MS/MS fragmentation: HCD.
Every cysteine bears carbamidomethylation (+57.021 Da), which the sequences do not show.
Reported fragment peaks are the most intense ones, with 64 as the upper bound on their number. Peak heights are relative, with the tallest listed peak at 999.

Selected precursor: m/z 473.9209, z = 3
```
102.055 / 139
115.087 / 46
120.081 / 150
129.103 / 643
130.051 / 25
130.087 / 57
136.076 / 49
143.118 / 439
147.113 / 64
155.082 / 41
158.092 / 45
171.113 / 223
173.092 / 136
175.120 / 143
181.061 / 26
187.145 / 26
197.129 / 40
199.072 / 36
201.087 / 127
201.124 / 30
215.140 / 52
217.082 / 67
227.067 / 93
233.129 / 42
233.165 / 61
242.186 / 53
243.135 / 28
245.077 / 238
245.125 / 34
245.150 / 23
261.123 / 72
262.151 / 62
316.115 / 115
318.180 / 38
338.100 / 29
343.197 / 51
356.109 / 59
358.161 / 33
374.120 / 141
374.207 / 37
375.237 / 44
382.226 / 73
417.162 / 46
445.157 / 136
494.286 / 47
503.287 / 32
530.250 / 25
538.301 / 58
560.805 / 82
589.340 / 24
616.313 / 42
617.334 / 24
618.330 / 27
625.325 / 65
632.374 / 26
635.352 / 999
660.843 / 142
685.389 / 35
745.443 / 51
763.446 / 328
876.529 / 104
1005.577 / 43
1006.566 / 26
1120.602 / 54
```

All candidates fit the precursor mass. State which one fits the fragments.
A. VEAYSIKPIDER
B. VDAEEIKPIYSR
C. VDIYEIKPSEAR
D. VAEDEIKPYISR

Option D, VAEDEIKPYISR. b and y ions that find a matching peak: 4 for A, 11 for B, 2 for C and 16 for D.

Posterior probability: 0.99
Annotation: 102.055 Imm-E, 136.076 Imm-Y, 143.118 a2, 158.092 y1-NH3, 171.113 b2, 173.092 int. AE-CO, 175.120 y1, 201.087 int. AE, 201.124 int. IS, 215.140 int. EI-CO, 217.082 int. ED-CO, 227.067 int. ED-H2O, 233.129 int. PY-CO, 242.186 int. IK, 243.135 int. EI, 245.077 int. ED, 245.125 y2-NH3, 261.123 int. PY, 262.151 y2, 316.115 int. AED, 318.180 y5²⁺, 356.109 int. EDE-H2O, 358.161 int. DEI, 374.120 int. EDE, 374.207 y9³⁺, 375.237 y3, 382.226 y6²⁺, 445.157 int. AEDE, 494.286 y8-H2O²⁺, 503.287 y8²⁺, 538.301 y4, 560.805 y9²⁺, 618.330 y5-NH3, 625.325 y10²⁺, 635.352 y5, 660.843 y11²⁺, 745.443 y6-H2O, 763.446 y6, 876.529 y7, 1005.577 y8, 1120.602 y9